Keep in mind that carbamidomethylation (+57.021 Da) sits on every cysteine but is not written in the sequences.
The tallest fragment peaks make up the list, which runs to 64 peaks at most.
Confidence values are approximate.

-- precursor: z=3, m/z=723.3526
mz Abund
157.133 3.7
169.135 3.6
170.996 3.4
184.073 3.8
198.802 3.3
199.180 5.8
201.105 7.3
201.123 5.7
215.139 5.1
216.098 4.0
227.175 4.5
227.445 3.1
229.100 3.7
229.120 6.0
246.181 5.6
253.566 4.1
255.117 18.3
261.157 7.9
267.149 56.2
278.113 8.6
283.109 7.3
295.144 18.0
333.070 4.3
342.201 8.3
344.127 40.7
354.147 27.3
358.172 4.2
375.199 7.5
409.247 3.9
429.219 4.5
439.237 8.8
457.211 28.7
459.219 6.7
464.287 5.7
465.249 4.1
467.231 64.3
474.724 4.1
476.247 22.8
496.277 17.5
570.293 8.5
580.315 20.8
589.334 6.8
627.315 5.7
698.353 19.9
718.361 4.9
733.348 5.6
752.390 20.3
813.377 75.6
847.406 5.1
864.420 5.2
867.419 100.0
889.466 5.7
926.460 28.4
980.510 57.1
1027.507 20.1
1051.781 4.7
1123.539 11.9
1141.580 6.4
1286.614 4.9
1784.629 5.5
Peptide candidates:
1. FFPMDLLYNTLDAMSYVK 0.99
Share of listed intensity explained: 42%
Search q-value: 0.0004
From protein: Beta-hexosaminidase (NEMVEDRAFT_v1g248668, A7T3N0)
Protein's organism: Nematostella vectensis
Precursor neutral mass: 2167.036 Da
Residues the ladder does not order: P3-L7, N9-T10, V17-K18
Explained peaks: y2 at 246.181, a2 at 267.149, b2 at 295.144, DLL internal at 342.201, PMD internal at 344.127, y3 at 409.247, PMDL internal at 457.211, y4 at 496.277, PMDLL internal at 570.293, y5 at 627.315, y6 at 698.353, b6-18 at 733.348, y7 at 813.377, b7 at 864.420, y8 at 926.460, b8 at 1027.507, b9-18 at 1123.539, y11-18 at 1286.614

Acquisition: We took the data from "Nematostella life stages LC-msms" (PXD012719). Material from Nematostella vectensis was analysed. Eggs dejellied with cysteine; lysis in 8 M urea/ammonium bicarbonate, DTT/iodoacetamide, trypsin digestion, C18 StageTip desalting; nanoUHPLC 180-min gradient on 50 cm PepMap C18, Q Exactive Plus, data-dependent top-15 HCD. Cleavage enzyme: trypsin. Fragment peaks have been charge-reduced to 1+ wherever their charge could be determined.